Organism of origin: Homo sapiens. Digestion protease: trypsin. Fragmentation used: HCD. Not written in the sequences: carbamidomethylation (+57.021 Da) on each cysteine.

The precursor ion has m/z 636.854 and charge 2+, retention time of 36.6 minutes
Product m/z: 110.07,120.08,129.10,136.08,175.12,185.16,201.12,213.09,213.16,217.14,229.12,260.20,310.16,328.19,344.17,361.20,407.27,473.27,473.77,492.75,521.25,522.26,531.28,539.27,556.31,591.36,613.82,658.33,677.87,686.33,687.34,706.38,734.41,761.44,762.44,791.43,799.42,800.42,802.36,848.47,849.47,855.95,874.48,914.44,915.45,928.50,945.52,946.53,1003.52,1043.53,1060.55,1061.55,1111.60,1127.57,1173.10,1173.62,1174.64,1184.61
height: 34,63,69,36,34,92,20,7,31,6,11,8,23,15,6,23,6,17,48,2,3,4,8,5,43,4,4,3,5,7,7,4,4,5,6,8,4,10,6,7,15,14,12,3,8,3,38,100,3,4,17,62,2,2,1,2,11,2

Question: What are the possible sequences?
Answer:
#1 VLDPSK(bio)FLK (confidence 0.90)

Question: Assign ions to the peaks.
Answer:
260.20	y2
407.27	y3
761.44	y4
848.47	y5
945.52	y6
473.27	y6^2
1060.55	y7
1173.62	y8
213.16	b2
328.19	b3
129.10	y1-18
928.50	y6-17
185.16	a2
521.25	internal PSK(bio)-18
539.27	internal PSK(bio)
686.33	internal PSK(bio)F
799.42	internal PSK(bio)FL
120.08	immonium F